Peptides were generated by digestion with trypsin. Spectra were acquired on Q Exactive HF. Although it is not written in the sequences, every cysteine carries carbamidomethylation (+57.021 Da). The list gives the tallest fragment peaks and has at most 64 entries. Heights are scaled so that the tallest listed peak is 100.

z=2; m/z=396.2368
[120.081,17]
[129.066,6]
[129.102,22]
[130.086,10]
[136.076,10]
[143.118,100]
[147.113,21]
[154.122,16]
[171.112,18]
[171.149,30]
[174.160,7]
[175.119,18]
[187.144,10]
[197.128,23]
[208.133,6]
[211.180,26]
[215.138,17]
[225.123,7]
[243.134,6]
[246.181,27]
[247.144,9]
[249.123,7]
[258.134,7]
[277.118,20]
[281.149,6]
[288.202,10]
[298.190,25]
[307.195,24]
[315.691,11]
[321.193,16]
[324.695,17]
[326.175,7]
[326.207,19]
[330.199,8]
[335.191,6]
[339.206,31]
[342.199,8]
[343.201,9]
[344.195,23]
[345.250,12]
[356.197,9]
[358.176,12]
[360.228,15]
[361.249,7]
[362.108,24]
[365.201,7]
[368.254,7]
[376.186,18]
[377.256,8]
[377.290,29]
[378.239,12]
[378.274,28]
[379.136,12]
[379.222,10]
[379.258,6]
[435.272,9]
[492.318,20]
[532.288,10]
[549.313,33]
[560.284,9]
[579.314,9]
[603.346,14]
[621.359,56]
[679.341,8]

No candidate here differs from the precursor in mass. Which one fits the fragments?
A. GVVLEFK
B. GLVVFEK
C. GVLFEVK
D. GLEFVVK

D, that is, GLEFVVK.

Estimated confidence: confident
Identified fragments:
| m/z | ion |
|---|---|
| 120.08 | imm(F) |
| 129.10 | y1-H2O |
| 130.09 | y1-NH3 |
| 143.12 | a2 |
| 147.11 | y1 |
| 171.11 | b2 |
| 246.18 | y2 |
| 345.25 | y3 |
| 358.18 | internal EFV-H2O |
| 376.19 | internal EFV |
| 492.32 | y4 |
| 603.35 | y5-H2O |
| 621.36 | y5 |